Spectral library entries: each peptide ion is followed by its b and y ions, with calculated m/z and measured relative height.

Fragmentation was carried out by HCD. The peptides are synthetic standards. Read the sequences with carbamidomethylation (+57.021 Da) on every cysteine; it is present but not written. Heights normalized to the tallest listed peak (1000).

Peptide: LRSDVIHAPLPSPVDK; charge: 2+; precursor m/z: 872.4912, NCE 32
147.113, 105 (y(1))
262.140, 316 (y(2))
270.192, 53 (b(2))
357.224, 18 (b(3))
361.208, 53 (y(3))
446.754, 211 (b(8)^2)
458.261, 912 (y(4))
472.251, 421 (b(4))
495.280, 88 (b(9)^2)
545.293, 123 (y(5))
551.822, 298 (b(10)^2)
571.320, 193 (b(5))
600.348, 35 (b(11)^2)
642.346, 1000 (y(6))
643.864, 140 (b(12)^2)
684.404, 316 (b(6))
692.391, 35 (b(13)^2)
741.925, 211 (b(14)^2)
755.430, 70 (y(7))
799.438, 614 (b(15)^2)
815.949, 35 (y(15)^2)
821.463, 562 (b(7))
852.483, 579 (y(8))
892.500, 807 (b(8))
923.520, 263 (y(9))
989.553, 70 (b(9))
1060.579, 175 (y(10))
1102.637, 719 (b(10))
1173.663, 53 (y(11))
1199.690, 18 (b(11))
1272.731, 70 (y(12))
1286.722, 158 (b(12))
1474.790, 18 (y(14))
1482.843, 18 (b(14))
1597.870, 35 (b(15))

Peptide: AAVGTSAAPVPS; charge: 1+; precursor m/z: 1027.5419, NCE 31
203.103, 1000 (y(2))
242.150, 20 (b(3))
299.171, 40 (b(4))
302.171, 30 (y(3))
399.224, 200 (y(4))
400.219, 70 (b(5))
470.261, 110 (y(5))
487.251, 100 (b(6))
558.288, 280 (b(7))
629.325, 300 (b(8))
726.378, 110 (b(9))
825.446, 90 (b(10))

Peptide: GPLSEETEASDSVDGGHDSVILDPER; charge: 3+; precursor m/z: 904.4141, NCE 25
155.081, 433 (b(2))
175.119, 67 (y(1))
268.166, 300 (b(3))
355.198, 183 (b(4))
401.214, 1000 (y(3))
484.240, 183 (b(5))
516.241, 150 (y(4))
613.283, 183 (b(6))
629.325, 100 (y(5))
647.823, 167 (y(12)^2)
705.336, 83 (y(13)^2)
714.330, 100 (b(7))
742.409, 150 (y(6))
754.871, 50 (y(14)^2)
798.387, 150 (y(15)^2)
834.853, 83 (b(17)^2)
841.478, 33 (y(7))
843.373, 133 (b(8))
855.900, 183 (y(16)^2)
899.416, 650 (y(17)^2)
914.410, 100 (b(9))
928.510, 117 (y(8))
934.935, 617 (y(18)^2)
985.417, 50 (b(20)^2)
999.456, 383 (y(19)^2)
1001.442, 50 (b(10))
1041.958, 67 (b(21)^2)
1043.537, 200 (y(9))
1049.980, 717 (y(20)^2)
1114.501, 633 (y(21)^2)
1116.469, 33 (b(11))
1156.014, 233 (b(23)^2)
1179.022, 383 (y(22)^2)
1222.538, 800 (y(23)^2)
1279.080, 183 (y(24)^2)
1294.639, 67 (y(12))
1409.666, 67 (y(13))
1417.597, 50 (b(14))
1595.766, 17 (y(15))

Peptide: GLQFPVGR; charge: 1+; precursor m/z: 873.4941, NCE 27
175.119, 1000 (y(1))
232.140, 91 (y(2))
299.171, 455 (b(3))
428.262, 338 (y(4))
446.240, 195 (b(4))
575.330, 156 (y(5))
642.361, 156 (b(6))

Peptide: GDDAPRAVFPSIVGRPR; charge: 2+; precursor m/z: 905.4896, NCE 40
173.056, 227 (b(2))
175.119, 493 (y(1))
272.172, 987 (y(2))
288.083, 1000 (b(3))
359.120, 187 (b(4))
428.273, 133 (y(3))
441.269, 107 (y(8)^2)
456.173, 40 (b(5))
465.227, 27 (b(9)^2)
485.294, 67 (y(4))
513.754, 40 (b(10)^2)
514.804, 67 (y(9)^2)
557.270, 40 (b(11)^2)
564.338, 40 (y(10)^2)
584.363, 40 (y(5))
599.856, 40 (y(11)^2)
612.274, 240 (b(6))
683.311, 80 (b(7))
697.447, 67 (y(6))
726.433, 227 (y(13)^2)
761.952, 813 (y(14)^2)
769.907, 213 (b(15)^2)
782.379, 160 (b(8))
784.479, 40 (y(7))
818.434, 93 (b(16)^2)
819.465, 413 (y(15)^2)
881.532, 347 (y(8))
929.448, 293 (b(9))
1028.600, 213 (y(9))
1113.532, 187 (b(11))
1127.668, 93 (y(10))
1226.616, 133 (b(12))
1325.685, 53 (b(13))
1382.706, 93 (b(14))

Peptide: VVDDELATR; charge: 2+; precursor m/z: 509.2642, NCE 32
175.119, 60 (y(1))
199.144, 180 (b(2))
276.167, 20 (y(2))
314.171, 20 (b(3))
347.204, 70 (y(3))
429.198, 10 (b(4))
460.288, 110 (y(4))
589.330, 150 (y(5))
704.357, 180 (y(6))
819.384, 1000 (y(7))
918.453, 160 (y(8))

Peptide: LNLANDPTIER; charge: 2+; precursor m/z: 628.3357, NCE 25
175.119, 60 (y(1))
228.134, 1000 (b(2))
304.162, 120 (y(2))
341.218, 450 (b(3))
412.255, 160 (b(4))
417.246, 20 (y(3))
422.712, 10 (y(7)^2)
458.230, 10 (y(8)^2)
514.772, 200 (y(9)^2)
518.293, 20 (y(4))
526.298, 50 (b(5))
571.794, 100 (y(10)^2)
615.346, 710 (y(5))
641.325, 90 (b(6))
730.373, 220 (y(6))
844.416, 650 (y(7))
915.453, 640 (y(8))
1028.537, 350 (y(9))
1142.580, 30 (y(10))

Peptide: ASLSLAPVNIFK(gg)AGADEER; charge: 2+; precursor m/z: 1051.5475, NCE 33
159.076, 10 (b(2))
175.119, 30 (y(1))
272.160, 60 (b(3))
304.162, 70 (y(2))
359.193, 110 (b(4))
433.204, 100 (y(3))
472.277, 60 (b(5))
543.314, 40 (b(6))
548.231, 20 (y(4))
619.268, 20 (y(5))
676.290, 140 (y(6))
682.334, 30 (y(11)^2)
747.327, 190 (y(7))
780.394, 160 (y(13)^2)
815.913, 60 (y(14)^2)
989.465, 140 (y(8))
1136.533, 270 (y(9))
1249.617, 90 (y(10))
1363.660, 180 (y(11))
1462.729, 40 (y(12))
1559.781, 1000 (y(13))
1630.818, 180 (y(14))
1743.902, 30 (y(15))

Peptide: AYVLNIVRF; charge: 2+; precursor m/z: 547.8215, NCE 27
166.086, 40 (y(1))
235.108, 750 (b(2))
322.187, 120 (y(2))
334.176, 400 (b(3))
381.237, 20 (y(6)^2)
421.256, 230 (y(3))
430.771, 40 (y(7)^2)
447.260, 40 (b(4))
465.282, 10 (b(8)^2)
512.303, 20 (y(8)^2)
534.340, 160 (y(4))
561.303, 30 (b(5))
648.383, 740 (y(5))
674.387, 30 (b(6))
761.467, 1000 (y(6))
860.535, 680 (y(7))
929.557, 20 (b(8))
1023.599, 20 (y(8))

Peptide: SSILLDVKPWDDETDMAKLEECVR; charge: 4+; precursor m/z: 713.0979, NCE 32
175.071, 100 (b(2))
175.119, 50 (y(1))
288.155, 260 (b(3))
401.239, 90 (b(4))
434.218, 40 (y(3))
467.245, 70 (y(7)^2)
502.763, 40 (y(8)^2)
514.324, 10 (b(5))
563.261, 80 (y(4))
568.284, 90 (y(9)^2)
625.797, 30 (y(10)^2)
665.293, 100 (y(16)^3)
676.321, 40 (y(11)^2)
685.354, 10 (b(12)^2)
692.303, 170 (y(5))
707.991, 130 (y(17)^3)
740.842, 40 (y(12)^2)
741.014, 60 (y(18)^3)
779.356, 90 (y(19)^3)
798.356, 70 (y(13)^2)
805.387, 240 (y(6))
817.051, 210 (y(20)^3)
854.745, 200 (y(21)^3)
855.869, 60 (y(14)^2)
892.440, 60 (y(22)^3)
933.482, 120 (y(7))
948.909, 80 (y(15)^2)
997.435, 1000 (y(16)^2)
1004.519, 80 (y(8))
1061.483, 90 (y(17)^2)
1111.017, 20 (y(18)^2)
1135.560, 50 (y(9))
1168.530, 30 (y(19)^2)
1250.587, 30 (y(10))
1351.634, 30 (y(11))
1480.677, 10 (y(12))
1710.731, 10 (y(14))

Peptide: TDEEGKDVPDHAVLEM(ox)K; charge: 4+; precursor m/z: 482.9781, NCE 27
147.113, 40 (y(1))
217.082, 210 (b(2))
294.148, 120 (y(2))
346.124, 30 (b(3))
352.511, 30 (y(9)^3)
388.159, 30 (b(7)^2)
408.511, 70 (b(11)^3)
422.223, 110 (y(7)^2)
423.191, 30 (y(3))
432.190, 40 (b(12)^3)
475.167, 10 (b(4))
479.737, 20 (y(8)^2)
485.582, 100 (y(13)^3)
528.263, 380 (y(9)^2)
528.596, 90 (y(14)^3)
536.275, 130 (y(4))
543.733, 20 (b(10)^2)
571.610, 380 (y(15)^3)
577.797, 140 (y(10)^2)
609.953, 1000 (y(16)^3)
612.262, 40 (b(11)^2)
635.343, 200 (y(5))
647.781, 60 (b(12)^2)
697.315, 20 (b(13)^2)
706.380, 140 (y(6))
727.869, 80 (y(13)^2)
753.857, 20 (b(14)^2)
775.310, 60 (b(7))
792.390, 30 (y(14)^2)
818.378, 20 (b(15)^2)
874.379, 20 (b(8))
1055.519, 20 (y(9))